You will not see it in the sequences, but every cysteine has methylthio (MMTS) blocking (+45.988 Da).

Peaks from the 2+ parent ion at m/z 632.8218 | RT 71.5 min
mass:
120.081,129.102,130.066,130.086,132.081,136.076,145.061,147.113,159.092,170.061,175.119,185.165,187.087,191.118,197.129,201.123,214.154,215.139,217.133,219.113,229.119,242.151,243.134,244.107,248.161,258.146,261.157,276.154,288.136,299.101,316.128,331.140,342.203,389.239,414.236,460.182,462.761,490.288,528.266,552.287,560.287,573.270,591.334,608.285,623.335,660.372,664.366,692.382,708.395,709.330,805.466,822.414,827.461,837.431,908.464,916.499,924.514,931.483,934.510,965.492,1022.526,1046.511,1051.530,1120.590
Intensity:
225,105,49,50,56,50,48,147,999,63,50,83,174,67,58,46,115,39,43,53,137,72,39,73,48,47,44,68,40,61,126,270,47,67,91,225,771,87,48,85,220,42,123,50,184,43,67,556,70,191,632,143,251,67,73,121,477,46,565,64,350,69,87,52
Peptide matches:
#1 SGWEITTTLEK (prob. 90%)
PTMs: none
Molecular formula: C56H89N13O20
Bond coverage: 9 of 10
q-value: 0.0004
Neutral mass: 1263.629 Da
Order not shown by the fragments: S1-G2
Identified fragments: 147.11 y(1), 276.15 y(2), 389.24 y(3), 490.29 y(4), 591.33 y(5), 692.38 y(6), 805.47 y(7), 934.51 y(8), 1120.59 y(9), 145.06 b(2), 331.14 b(3), 460.18 b(4), 573.27 b(5), 129.10 y(1)-H2O, 130.09 y(1)-NH3, 258.15 y(2)-H2O, 916.50 y(8)-H2O, 552.29 y(9)-NH3²⁺, 197.13 internal IT-H2O, 215.14 internal IT, 243.13 internal EI, 244.11 internal GW, 288.14 internal WE-CO, 316.13 internal WE, 159.09 imm. W
Probably co-isolated: IDIPPGAVLENK, 2+, precursor 633.36. Ions: 229.12 b(2), 261.16 y(2), 342.20 b(3), 664.37 b(7), 827.46 y(8), 924.51 y(9)

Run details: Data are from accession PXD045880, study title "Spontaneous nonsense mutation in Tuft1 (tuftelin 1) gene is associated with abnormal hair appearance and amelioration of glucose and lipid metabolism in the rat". Sample species: Rattus norvegicus. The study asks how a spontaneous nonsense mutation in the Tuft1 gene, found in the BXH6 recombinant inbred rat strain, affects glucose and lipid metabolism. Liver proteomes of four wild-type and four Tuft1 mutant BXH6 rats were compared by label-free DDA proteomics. Sample details: strain: BXH6 recombinant inbred; material: liver; genotype: wild type. Digestion: trypsin. For these measurements the instrument was Orbitrap Exploris 480 and fragmentation was done by HCD.